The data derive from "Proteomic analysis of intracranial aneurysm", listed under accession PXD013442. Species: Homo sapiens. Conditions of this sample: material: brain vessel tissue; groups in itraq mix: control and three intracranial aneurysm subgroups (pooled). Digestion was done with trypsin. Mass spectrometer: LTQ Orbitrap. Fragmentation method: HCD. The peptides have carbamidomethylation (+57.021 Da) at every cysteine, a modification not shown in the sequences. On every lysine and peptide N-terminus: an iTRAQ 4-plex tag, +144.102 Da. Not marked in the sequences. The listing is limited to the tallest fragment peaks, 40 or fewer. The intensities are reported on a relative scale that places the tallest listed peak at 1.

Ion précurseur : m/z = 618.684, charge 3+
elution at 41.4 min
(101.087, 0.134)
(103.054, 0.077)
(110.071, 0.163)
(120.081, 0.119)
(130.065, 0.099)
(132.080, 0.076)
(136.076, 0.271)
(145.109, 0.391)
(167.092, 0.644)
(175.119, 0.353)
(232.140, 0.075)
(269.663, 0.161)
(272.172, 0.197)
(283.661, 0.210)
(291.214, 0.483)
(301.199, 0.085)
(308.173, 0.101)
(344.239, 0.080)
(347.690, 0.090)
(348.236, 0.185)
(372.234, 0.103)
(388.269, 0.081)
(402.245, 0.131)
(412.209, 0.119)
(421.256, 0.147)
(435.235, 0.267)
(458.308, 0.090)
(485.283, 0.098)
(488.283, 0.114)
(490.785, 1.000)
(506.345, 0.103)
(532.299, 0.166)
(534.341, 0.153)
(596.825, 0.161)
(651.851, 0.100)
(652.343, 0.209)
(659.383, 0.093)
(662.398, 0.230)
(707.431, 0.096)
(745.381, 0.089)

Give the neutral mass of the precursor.
1853.030 Da, calculated as (m/z − 1.00728) × 3.

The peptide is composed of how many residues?
The peptide has 13 residues.

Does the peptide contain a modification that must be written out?
The answer is no.

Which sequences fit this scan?
YLIQPDSSVKPYR
Posterior probability: 99%

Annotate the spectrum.
Imm-Y at 136.076, intact tag at 145.109, y1 at 175.119, b1 at 308.173, b2 at 421.256, y3 at 435.235, y7 2+ at 490.785, a3 at 506.345, b3 at 534.341, y9 2+ at 596.825, y10-H2O 2+ at 651.851, y10-NH3 2+ at 652.343, b4 at 662.398, y4 at 707.431

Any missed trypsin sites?
Zero.

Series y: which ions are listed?
y1, y3, y4, y7 and y9.